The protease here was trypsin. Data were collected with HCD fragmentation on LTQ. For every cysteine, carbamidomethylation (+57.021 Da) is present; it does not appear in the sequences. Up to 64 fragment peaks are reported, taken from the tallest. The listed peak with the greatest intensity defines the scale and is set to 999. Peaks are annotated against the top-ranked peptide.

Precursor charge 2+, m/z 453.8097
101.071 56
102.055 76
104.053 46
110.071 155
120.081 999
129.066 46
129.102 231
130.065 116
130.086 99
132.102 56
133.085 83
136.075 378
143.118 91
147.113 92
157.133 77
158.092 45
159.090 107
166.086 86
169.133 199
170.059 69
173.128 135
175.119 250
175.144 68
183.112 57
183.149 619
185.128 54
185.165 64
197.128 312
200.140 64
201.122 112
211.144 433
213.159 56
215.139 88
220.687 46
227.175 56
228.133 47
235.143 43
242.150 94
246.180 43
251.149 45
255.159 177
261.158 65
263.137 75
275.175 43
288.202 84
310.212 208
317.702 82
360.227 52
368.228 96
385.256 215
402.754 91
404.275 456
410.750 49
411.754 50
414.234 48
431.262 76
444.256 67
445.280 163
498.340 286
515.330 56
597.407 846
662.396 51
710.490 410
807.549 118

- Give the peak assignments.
  597.407,y5
404.275,y7^2
710.490,y6
197.128,b2
498.340,y4
175.119,y1
385.256,y3
310.212,b3
169.133,a2
807.549,y7
368.228,y3-NH3
288.202,y2
158.092,y1-NH3

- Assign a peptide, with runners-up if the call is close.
  #1 VPIVLPLR [almost certain]

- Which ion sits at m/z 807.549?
  The identity of the m/z 807.549 peak is y7: the last 7 residues (PIVLPLR), charge 1+.